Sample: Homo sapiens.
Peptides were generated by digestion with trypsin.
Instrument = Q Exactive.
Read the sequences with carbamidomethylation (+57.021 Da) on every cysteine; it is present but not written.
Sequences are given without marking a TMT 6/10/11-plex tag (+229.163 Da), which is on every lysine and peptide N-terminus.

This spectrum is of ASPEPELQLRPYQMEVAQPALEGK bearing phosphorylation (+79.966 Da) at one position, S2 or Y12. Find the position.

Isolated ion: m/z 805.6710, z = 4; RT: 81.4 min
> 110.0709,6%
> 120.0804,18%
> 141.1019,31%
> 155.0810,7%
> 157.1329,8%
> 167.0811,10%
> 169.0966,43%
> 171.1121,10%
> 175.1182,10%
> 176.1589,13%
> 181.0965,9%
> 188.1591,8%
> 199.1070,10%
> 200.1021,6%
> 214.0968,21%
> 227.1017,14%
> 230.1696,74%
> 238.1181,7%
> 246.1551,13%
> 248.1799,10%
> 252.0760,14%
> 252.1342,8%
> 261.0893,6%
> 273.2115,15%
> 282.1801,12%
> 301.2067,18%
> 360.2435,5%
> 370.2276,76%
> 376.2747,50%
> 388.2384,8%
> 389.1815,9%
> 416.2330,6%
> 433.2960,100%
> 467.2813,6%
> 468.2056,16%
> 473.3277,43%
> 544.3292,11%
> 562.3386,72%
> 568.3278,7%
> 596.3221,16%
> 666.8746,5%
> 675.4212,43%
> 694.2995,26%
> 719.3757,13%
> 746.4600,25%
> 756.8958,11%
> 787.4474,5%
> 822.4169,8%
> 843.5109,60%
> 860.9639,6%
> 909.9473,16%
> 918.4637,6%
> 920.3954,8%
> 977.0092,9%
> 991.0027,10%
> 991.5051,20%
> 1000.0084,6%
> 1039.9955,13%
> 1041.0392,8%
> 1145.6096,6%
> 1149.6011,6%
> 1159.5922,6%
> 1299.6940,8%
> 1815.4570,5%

It is S2, and not Y12, that fits b2 at 468.2056, b4 at 694.2995 and b6 at 920.3954. Site = S2; peptide = AS[+79.9663]PEPELQLRPYQMEVAQPALEGK.

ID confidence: confident
Peak identities:
141.10 int(PA-28)
169.10 int(PA)
171.11 int(VA)
199.11 int(PE-28)
200.10 int(AQ)
227.10 int(PE)
230.17 intact tag
261.09 int(ME)
273.21 a1
282.18 int(PAL)
301.21 b1
370.23 b2-98
376.27 y1
389.18 int(PYQ)
433.30 y2
467.28 b3-98
468.21 b2
544.33 y3-18
562.34 y3
596.32 b4-98
666.87 b10-98(2+)
675.42 y4
694.30 b4
746.46 y5
756.90 y12-17(2+)
822.42 b6-98
843.51 y6
860.96 b13-98(2+)
909.95 b13(2+)
920.40 b6
991.00 b15-98(2+)
991.51 b15-98(2+) 13C
1040.00 b15(2+)